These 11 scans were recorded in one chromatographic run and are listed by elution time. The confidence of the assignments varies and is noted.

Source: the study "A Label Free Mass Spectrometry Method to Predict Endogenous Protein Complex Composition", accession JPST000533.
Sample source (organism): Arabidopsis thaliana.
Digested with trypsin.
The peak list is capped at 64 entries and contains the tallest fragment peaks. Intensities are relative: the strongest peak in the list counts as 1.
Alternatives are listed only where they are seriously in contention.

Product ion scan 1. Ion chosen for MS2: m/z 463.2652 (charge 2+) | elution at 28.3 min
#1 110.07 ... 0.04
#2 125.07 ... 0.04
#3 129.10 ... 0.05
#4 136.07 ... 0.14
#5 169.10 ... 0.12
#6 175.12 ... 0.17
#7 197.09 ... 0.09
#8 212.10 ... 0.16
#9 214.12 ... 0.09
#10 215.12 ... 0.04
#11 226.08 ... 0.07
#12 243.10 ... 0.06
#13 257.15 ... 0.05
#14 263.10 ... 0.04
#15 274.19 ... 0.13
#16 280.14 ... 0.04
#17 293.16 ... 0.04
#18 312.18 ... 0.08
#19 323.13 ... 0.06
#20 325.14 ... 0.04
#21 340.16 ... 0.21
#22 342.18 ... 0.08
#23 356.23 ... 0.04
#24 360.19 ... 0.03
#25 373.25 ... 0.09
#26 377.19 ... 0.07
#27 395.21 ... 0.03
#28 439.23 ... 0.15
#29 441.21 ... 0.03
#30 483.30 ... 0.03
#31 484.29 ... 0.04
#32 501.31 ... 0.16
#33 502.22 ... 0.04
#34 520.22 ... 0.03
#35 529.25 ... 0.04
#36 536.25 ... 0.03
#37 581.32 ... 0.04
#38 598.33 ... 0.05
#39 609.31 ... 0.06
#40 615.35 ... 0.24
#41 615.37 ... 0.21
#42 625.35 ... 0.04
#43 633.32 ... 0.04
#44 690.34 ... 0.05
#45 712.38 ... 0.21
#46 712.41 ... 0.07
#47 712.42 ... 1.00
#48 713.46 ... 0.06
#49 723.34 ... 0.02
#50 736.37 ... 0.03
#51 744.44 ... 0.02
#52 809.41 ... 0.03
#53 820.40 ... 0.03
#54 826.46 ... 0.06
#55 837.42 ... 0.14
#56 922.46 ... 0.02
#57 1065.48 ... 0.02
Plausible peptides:
1. VNPNQVVR (confidence 0.99)
Calculated monoisotopic mass: 924.5141 Da
Fragment annotation: 175.12 y1, 197.09 b2-NH3, 214.12 b2, 274.19 y2, 293.16 b3-H2O, 340.16 int PNQ, 356.23 y3-NH3, 373.25 y3, 483.30 y4-H2O, 484.29 y4-NH3, 501.31 y4, 536.25 b5-NH3, 598.33 y5-NH3, 615.35 y5, 712.41 y6, 809.41 y7-NH3, 826.46 y7

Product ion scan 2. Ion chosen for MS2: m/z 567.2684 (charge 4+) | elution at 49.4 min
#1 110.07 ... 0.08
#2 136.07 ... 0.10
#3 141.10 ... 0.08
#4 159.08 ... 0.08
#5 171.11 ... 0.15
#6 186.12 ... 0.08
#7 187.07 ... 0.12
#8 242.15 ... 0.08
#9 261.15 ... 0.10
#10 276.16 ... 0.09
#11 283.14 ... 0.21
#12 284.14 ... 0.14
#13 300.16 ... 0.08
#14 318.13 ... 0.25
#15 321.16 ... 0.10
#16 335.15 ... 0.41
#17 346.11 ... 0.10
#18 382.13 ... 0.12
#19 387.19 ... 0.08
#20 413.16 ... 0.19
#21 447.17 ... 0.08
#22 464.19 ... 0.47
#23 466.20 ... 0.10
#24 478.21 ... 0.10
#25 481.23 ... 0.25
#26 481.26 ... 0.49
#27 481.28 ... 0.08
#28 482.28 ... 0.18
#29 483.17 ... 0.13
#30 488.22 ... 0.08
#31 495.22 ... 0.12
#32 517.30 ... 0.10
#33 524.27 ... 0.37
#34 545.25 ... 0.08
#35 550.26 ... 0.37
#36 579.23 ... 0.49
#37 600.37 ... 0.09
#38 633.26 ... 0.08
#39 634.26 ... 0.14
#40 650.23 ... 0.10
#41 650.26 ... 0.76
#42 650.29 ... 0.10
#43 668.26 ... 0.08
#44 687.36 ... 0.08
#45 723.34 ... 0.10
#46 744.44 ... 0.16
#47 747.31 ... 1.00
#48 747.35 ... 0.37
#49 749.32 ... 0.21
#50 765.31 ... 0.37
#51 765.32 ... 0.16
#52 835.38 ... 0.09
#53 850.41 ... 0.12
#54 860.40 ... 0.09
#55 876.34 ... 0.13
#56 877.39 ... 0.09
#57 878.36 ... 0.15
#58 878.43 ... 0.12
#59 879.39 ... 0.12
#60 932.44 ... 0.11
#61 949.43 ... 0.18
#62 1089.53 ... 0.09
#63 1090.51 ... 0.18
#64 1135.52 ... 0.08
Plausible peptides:
1. IGEPGQTHEDLAASLPADEC[Carbamidomethyl]R (confidence 0.90)
Calculated monoisotopic mass: 2265.0332 Da
Fragment annotation: 283.14 int PGQ, 318.13 y2-NH3, 335.15 y2, 413.16 int PADE, 447.17 y3-NH3, 464.19 y3, 495.22 int HEDL, 545.25 y10²⁺, 579.23 y4, 650.26 y5, 650.29 int PGQTHE, 747.31 y6, 860.40 y7, 949.43 b9

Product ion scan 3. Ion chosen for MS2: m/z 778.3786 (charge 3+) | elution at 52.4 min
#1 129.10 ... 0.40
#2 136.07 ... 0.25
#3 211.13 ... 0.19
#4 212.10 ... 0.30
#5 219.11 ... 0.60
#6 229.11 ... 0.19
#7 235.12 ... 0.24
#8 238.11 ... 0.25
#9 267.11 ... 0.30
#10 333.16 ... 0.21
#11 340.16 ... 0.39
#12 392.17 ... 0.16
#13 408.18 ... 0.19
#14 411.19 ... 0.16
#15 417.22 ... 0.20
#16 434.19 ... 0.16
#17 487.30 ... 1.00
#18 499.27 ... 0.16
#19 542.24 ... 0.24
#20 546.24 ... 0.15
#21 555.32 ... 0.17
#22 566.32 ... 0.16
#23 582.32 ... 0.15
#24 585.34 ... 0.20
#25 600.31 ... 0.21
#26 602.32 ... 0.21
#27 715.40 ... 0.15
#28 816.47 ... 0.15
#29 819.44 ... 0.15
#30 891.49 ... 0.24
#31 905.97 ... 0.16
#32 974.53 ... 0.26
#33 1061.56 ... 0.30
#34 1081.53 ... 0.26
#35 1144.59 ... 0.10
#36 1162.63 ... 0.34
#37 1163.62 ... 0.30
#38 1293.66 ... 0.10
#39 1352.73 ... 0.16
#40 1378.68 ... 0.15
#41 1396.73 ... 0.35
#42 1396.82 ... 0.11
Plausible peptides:
1. YMPNQAMTPHTSGTTIDAQLR (confidence 0.90)
Calculated monoisotopic mass: 2332.0940 Da
Fragment annotation: 267.11 a2, 340.16 int PNQ, 487.30 y4, 542.24 int PNQAM, 602.32 y5, 715.40 y6, 816.47 y7, 974.53 y9, 1061.56 y10, 1144.59 y11-H2O, 1396.73 y13

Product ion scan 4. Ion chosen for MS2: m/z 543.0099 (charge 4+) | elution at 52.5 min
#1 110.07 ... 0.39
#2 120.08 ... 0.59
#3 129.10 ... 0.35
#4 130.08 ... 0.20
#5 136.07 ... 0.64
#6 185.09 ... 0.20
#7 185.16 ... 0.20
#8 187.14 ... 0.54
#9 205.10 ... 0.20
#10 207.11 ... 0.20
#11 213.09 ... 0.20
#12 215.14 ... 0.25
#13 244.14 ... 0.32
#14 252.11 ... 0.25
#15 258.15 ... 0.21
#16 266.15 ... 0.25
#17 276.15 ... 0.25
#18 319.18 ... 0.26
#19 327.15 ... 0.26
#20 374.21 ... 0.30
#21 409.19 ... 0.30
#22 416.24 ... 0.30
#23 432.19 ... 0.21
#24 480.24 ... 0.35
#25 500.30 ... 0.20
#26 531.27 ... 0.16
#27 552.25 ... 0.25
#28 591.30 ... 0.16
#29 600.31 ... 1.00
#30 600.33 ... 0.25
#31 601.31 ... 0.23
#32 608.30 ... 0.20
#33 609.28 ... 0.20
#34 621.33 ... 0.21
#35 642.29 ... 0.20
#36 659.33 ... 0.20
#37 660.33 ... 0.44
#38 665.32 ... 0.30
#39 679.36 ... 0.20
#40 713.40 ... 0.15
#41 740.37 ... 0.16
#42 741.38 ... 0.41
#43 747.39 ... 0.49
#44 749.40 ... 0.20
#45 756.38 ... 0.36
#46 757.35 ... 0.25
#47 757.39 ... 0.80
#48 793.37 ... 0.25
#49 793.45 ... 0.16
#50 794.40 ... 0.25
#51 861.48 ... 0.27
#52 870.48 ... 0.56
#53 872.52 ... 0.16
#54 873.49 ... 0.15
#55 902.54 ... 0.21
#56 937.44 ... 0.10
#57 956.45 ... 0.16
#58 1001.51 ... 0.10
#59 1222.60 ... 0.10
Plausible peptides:
1. HNDKFVPDPYYGGAQGFEK (confidence 0.90)
Calculated monoisotopic mass: 2167.9963 Da
Fragment annotation: 110.07 H immonium, 120.08 F immonium, 129.10 y1-H2O, 130.08 y1-NH3, 136.07 Y immonium, 252.11 b2, 258.15 y2-H2O, 276.15 y2, 480.24 y4, 608.30 y5, 642.29 b5, 741.38 b6, 793.37 y8, 956.45 y9

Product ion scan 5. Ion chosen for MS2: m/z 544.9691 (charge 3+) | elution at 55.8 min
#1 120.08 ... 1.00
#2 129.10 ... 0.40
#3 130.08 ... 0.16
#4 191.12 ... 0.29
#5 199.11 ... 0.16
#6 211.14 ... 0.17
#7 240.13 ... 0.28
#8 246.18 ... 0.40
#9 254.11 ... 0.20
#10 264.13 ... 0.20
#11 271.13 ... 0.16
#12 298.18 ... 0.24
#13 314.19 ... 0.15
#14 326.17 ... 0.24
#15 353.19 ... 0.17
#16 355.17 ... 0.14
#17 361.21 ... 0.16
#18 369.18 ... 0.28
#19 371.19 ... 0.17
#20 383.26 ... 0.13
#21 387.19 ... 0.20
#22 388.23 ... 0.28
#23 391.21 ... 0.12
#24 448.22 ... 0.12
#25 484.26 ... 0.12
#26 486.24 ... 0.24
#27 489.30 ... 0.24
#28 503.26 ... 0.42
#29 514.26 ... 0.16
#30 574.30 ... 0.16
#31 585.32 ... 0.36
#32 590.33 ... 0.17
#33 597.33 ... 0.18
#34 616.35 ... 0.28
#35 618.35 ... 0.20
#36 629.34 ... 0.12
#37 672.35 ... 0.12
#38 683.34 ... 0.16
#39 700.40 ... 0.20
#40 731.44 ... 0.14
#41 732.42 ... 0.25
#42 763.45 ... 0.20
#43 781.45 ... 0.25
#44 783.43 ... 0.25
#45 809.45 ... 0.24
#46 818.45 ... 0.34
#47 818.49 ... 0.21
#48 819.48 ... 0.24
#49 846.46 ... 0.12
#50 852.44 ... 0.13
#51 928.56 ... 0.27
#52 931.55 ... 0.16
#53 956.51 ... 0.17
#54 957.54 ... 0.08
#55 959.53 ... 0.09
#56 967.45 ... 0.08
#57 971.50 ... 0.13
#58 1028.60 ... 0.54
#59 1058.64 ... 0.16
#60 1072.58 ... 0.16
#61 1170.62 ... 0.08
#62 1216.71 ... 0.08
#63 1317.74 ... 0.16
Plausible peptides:
1. FAPTTSPLSIEKDVK (confidence 0.99)
Calculated monoisotopic mass: 1631.8770 Da
Fragment annotation: 130.08 y1-NH3, 191.12 a2, 246.18 y2, 298.18 int SPL, 361.21 y3, 489.30 y4, 618.35 y5, 731.44 y6, 818.45 y7, 931.55 y8, 1028.60 y9, 1317.74 y12

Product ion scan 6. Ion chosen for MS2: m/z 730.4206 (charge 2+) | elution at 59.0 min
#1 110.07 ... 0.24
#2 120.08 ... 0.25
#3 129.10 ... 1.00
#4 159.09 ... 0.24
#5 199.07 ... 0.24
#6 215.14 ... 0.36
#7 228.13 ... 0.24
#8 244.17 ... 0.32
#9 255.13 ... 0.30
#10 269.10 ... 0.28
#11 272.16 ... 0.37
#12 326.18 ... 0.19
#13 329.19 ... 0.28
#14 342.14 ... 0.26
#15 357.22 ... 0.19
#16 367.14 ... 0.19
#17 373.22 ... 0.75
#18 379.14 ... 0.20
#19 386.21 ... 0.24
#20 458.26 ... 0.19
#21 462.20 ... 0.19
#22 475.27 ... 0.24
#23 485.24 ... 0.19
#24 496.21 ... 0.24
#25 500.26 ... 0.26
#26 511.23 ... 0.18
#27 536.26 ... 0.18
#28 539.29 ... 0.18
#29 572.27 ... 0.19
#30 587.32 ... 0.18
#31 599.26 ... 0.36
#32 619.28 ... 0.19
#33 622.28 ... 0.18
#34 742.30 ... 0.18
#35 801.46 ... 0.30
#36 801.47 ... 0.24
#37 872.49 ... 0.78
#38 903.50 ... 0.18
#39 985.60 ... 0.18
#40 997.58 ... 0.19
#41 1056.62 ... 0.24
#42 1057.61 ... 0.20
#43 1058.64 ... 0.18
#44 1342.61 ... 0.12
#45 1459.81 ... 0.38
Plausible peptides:
1. AGFKAIALTVDTPR (confidence 0.90)
Calculated monoisotopic mass: 1458.8195 Da
Fragment annotation: 373.22 y3, 475.27 b5, 587.32 y5, 801.46 y7, 872.49 y8, 1056.62 y10

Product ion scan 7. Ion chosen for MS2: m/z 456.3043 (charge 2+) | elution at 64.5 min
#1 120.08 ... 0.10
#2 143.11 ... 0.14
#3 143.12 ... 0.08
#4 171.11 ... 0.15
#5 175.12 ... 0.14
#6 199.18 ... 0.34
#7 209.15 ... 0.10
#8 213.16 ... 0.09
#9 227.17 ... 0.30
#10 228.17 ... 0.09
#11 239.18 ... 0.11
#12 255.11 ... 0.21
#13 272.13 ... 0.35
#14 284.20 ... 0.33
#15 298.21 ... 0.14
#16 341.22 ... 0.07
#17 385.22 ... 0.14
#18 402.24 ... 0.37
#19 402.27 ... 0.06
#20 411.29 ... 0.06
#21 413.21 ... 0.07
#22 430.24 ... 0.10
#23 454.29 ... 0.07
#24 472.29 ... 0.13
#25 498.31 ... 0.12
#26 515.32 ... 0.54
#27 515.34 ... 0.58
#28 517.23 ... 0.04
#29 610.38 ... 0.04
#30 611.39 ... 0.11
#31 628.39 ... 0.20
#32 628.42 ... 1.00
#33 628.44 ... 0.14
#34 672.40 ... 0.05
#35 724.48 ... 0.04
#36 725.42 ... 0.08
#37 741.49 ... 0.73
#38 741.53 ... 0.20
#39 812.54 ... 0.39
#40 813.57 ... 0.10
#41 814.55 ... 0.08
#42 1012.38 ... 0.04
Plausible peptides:
1. VALLLLNR (confidence 0.99)
Calculated monoisotopic mass: 910.5964 Da
Fragment annotation: 171.11 b2, 175.12 y1, 272.13 y2-NH3, 284.20 b3, 298.21 int ALL, 341.22 int LLN, 385.22 y3-NH3, 402.24 y3, 515.34 y4, 611.39 y5-NH3, 628.42 y5, 724.48 y6-NH3, 741.49 y6, 812.54 y7

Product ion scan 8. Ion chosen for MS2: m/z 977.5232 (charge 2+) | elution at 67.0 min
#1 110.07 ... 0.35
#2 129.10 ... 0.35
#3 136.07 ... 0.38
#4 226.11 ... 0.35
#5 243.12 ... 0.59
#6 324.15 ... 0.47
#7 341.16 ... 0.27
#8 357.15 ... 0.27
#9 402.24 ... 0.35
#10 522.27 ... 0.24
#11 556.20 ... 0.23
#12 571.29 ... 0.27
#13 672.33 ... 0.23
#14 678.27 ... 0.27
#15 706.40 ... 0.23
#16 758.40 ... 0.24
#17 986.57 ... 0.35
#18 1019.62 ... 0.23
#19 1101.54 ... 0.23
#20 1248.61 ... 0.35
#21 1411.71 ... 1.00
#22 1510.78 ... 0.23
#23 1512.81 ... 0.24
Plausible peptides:
1. KSGSSTLNPYAAAYVPLSK (confidence 0.60)
2. VTNKVYFDVEIGGEVAGR isolated at M+1 (confidence 0.15)
Fragment annotation (first sequence): 129.10 y1-H2O, 706.40 y6, 1248.61 b13, 1411.71 b14, 1510.78 b15

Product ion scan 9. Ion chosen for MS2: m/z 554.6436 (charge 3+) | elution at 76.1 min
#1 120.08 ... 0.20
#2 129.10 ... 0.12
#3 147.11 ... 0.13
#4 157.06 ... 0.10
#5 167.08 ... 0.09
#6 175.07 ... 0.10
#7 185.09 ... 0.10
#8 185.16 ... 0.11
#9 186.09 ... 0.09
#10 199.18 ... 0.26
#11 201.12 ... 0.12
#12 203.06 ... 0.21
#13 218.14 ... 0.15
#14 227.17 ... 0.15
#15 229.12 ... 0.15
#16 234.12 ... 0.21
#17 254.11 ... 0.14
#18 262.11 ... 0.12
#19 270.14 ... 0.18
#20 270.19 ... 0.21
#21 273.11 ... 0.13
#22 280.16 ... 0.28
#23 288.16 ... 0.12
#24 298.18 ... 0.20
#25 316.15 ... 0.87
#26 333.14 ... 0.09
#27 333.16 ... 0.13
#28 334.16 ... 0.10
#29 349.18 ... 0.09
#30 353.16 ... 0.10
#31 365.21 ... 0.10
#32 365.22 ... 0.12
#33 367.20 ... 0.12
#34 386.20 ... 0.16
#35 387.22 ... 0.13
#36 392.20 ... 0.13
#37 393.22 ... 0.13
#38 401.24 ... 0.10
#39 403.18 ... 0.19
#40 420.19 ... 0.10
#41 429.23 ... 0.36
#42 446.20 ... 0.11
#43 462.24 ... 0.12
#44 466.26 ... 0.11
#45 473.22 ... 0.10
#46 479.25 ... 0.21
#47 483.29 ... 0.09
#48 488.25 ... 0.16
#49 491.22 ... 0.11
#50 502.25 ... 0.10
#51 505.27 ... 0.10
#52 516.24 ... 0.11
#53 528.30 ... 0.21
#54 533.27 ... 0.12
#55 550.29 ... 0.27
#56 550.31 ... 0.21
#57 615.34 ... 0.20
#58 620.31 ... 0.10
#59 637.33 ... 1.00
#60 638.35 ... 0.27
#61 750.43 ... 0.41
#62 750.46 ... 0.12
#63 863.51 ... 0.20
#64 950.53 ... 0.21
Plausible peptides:
1. SDIIVSPSILSANFAK (confidence 0.99)
Calculated monoisotopic mass: 1660.9036 Da
Fragment annotation: 185.09 int SP, 186.09 int AN, 203.06 b2, 288.16 a3, 298.18 int PSI, 316.15 b3, 365.22 y3, 367.20 y7-NH3²⁺, 386.20 int LSAN, 429.23 b4, 462.24 y4-NH3, 479.25 y4, 528.30 b5, 533.27 y5-NH3, 550.31 y5, 615.34 b6, 620.31 y6-NH3, 637.33 y6, 750.43 y7, 863.51 y8, 950.53 y9

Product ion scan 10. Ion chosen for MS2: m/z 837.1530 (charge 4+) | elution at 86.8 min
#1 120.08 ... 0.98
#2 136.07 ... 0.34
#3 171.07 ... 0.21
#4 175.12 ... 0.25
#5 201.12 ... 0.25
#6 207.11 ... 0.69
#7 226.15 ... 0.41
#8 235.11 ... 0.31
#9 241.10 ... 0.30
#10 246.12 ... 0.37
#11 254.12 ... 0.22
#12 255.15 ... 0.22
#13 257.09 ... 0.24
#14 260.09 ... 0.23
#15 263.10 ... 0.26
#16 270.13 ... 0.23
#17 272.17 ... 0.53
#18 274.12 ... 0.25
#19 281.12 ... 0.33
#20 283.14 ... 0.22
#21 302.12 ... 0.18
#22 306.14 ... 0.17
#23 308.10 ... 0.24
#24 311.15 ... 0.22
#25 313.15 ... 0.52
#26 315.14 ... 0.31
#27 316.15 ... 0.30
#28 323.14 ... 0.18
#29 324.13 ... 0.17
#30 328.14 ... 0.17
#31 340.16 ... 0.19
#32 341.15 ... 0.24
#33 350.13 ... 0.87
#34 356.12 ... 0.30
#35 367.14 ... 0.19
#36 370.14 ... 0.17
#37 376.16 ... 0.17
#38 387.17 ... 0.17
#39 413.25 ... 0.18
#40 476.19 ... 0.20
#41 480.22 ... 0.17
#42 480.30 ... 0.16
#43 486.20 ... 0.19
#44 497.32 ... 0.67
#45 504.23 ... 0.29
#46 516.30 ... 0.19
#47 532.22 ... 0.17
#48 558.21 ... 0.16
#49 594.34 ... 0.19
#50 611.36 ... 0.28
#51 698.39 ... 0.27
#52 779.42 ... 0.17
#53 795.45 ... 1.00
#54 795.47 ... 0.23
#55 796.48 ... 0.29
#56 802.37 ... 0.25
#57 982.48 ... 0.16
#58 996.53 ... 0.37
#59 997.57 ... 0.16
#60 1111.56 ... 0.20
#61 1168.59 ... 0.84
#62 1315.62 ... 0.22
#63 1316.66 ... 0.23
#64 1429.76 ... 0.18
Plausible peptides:
1. SFDLSWQFYGDNVGDSVLFGDSNPSNPKPR (confidence 0.90)
Calculated monoisotopic mass: 3344.5374 Da
Fragment annotation: 120.08 F immonium, 136.07 Y immonium, 175.12 y1, 226.15 int PK, 235.11 b2, 255.15 y2-NH3, 260.09 int GDS, 272.17 y2, 274.12 int SW, 350.13 b3, 480.30 y4-NH3, 497.32 y4, 594.34 y5-NH3, 611.36 y5, 698.39 y6, 795.45 y7, 996.53 y9, 1111.56 y10, 1168.59 y11, 1315.62 y12

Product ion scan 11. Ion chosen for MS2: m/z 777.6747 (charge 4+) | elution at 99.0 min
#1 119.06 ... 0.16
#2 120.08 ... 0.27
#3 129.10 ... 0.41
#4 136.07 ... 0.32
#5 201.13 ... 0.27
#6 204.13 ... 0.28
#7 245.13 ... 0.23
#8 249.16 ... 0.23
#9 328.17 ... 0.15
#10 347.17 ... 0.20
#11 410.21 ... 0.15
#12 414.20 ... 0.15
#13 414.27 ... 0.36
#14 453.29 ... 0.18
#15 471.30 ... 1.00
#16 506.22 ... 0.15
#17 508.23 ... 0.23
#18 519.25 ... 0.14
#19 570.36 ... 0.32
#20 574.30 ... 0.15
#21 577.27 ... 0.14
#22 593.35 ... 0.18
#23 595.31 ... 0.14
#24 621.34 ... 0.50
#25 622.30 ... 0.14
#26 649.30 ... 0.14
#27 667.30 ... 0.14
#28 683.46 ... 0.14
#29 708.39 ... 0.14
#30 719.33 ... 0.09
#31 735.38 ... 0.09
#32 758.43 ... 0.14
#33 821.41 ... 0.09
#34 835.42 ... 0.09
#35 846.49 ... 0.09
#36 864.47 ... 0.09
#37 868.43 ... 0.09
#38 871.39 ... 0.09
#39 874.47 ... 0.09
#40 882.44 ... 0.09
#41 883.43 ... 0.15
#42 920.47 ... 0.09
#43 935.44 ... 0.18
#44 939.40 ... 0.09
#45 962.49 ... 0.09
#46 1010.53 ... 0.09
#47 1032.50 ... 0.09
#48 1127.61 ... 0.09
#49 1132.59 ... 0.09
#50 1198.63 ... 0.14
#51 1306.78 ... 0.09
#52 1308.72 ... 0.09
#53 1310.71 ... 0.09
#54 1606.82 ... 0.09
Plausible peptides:
1. SKYLAGDFVSLADLAHLPFTDYLVGPIGK (confidence 0.90)
Calculated monoisotopic mass: 3106.6379 Da; Protein: Glutathione S-transferase F9 (GSTF9, O80852); Residues: 153-181
Fragment annotation: 120.08 F immonium, 129.10 y1-H2O, 136.07 Y immonium, 414.27 y4, 471.30 y5, 570.36 y6, 683.46 y7, 735.38 b7, 882.44 b8, 1308.72 y25²⁺